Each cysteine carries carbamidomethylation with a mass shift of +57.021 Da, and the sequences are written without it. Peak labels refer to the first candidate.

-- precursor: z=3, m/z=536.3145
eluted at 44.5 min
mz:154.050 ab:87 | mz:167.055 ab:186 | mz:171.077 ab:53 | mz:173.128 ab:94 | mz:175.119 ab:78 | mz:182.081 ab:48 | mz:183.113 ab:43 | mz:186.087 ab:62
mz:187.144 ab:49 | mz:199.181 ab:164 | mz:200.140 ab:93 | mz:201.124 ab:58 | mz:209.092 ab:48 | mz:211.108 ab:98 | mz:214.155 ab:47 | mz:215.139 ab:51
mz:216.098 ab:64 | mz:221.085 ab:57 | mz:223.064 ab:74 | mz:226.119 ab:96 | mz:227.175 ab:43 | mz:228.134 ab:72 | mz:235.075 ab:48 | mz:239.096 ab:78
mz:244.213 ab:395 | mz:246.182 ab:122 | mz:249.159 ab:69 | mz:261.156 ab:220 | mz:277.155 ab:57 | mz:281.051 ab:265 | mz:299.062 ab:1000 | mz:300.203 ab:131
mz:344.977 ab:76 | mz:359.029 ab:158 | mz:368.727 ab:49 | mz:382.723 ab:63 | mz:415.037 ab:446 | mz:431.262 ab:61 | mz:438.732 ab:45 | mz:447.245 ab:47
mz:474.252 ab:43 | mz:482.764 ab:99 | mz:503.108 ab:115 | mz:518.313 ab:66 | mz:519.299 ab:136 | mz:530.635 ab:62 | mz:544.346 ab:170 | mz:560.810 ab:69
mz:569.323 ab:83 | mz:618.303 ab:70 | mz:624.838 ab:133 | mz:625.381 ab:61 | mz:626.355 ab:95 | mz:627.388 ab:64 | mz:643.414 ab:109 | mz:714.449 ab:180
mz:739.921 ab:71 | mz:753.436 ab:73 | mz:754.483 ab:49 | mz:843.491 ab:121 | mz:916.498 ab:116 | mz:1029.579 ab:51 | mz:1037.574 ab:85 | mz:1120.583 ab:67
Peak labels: 246.182 [y2 +VK], 544.346 [y5 +GQI], 643.414 [y6 +V], 714.449 [y7 +A], 843.491 [y8 +E], 1037.574 [y10 +GH], 626.355 [y12^2+ +TL], 739.921 [y14^2+ +NI], 627.388 [b6], 382.723 [b7^2+ +H], 447.245 [b8^2+ +E], 482.764 [b9^2+ +A], 560.810 [b11^2+ +VG], 624.838 [b12^2+ +Q], 226.119 [b2-NH3], 438.732 [b8-NH3^2+], 474.252 [b9-NH3^2+], 530.635 [p-NH3^3+], 228.134 [internal AVG]
Peptide: KNITLGHEAVGQIVK - near certain
Modified residues: none; Formula: C71H123N21O21; Theoretical neutral mass: 1605.9202 Da; Precursor mass error: +0.9 ppm

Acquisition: Sample: Entamoeba histolytica HM-1:IMSS. Recorded for this sample: strain: HM-1:IMSS; material: trophozoites; genotype: HA-EhRacM overexpression; treatment: DSP crosslinking; medium: BIS medium; extract: anti-HA co-immunoprecipitation eluate. Peptides were produced with trypsin as the protease. Data acquired on Orbitrap Fusion Lumos.